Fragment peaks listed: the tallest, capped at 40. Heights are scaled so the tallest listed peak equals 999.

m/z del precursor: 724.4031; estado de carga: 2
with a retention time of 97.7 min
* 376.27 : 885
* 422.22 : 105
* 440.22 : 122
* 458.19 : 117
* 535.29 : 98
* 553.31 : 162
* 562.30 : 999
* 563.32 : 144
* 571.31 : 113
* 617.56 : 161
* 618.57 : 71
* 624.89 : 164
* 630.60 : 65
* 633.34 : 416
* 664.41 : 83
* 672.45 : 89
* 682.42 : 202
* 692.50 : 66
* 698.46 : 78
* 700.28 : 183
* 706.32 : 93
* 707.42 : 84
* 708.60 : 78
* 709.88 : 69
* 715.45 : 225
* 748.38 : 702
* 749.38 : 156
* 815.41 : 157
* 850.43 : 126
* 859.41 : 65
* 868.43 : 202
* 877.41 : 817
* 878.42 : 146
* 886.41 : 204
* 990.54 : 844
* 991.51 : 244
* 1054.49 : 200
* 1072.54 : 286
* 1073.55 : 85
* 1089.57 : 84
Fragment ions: {"y1 +K[+229.1629]": 376.27, "y2 +W": 562.30, "y3 +A": 633.34, "y4 +D": 748.38, "y5 +E": 877.41, "y6 +L": 990.54, "y7 +V": 1089.57, "y9(2+) +GS": 617.56, "b5": 458.19, "b6 +L": 571.31, "b7 +E": 700.28, "b8 +D": 815.41, "b9 +A": 886.41, "b10 +W": 1072.54, "y5-H2O": 859.41, "b5-H2O": 440.22, "b6-H2O": 553.31, "b7-H2O": 682.42, "b9-H2O": 868.43, "b10-H2O": 1054.49, "precursor-H2O(2+)": 715.45, "y2+i": 563.32, "y4+i": 749.38, "y5+i": 878.42, "y6+i": 991.51, "b10+i": 1073.55}
Candidate peptides: {"LTGSVLEDAWK[+229.1629]": 0.99}
Monoisotopic mass: 1446.7921 Da | Precursor mass error: -0.3 ppm | Bond coverage: 8 of 10 | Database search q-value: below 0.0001 | Protein: Polyadenylate-binding protein-interacting protein 1 (PAIP1, Q9H074) | Position in protein: 325-335 | Organism: Homo sapiens | Observed mass: 1446.792 Da

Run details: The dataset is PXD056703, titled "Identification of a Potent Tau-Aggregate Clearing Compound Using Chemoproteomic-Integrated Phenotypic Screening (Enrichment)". Species sampled: Homo sapiens. The protease here was trypsin. Run on Orbitrap Fusion Lumos, fragmented with CID. The fragment scans are low resolution (about ±0.5 m/z).